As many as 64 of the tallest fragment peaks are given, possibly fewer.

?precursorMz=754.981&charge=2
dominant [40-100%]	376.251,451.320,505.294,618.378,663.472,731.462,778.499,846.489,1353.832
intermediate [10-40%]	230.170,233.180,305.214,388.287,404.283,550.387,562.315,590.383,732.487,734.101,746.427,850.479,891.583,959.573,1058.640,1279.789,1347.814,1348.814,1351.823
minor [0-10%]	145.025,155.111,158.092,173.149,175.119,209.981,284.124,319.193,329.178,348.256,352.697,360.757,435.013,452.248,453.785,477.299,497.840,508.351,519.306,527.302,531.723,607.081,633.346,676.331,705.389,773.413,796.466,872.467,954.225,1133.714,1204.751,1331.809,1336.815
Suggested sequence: [TMTpro]-AEILN[Deamidated]LVK[TMTpro]
Estimated probability: 0.99
Elemental formula: C57[13C]14H123N11[15N]4O19; Monoisotopic mass: 1507.9471 Da; Bonds covered: 7 of 7; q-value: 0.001; Observed mass: 1507.947 Da; Order not fixed by the main ion series: none
Identified fragments: y1 = 451.32, y2 = 550.39, y3 = 663.47, y4 = 778.50, y5 = 891.58, y7 = 1133.71, b1 = 376.25, b2 = 505.29, b3 = 618.38, b4 = 731.46, b5 = 846.49, b6 = 959.57, b7 = 1058.64, a1 = 348.26, a2 = 477.30, a3 = 590.38, whole tag = 305.21

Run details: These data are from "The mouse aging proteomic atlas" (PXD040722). Sample: Mus musculus. Experimental condition: strain: C57BL/6J; genotype: wild type; mixed in run: ages 6, 15, 24 and 30 months. Digested with trypsin. Which instrument? Orbitrap Fusion Lumos.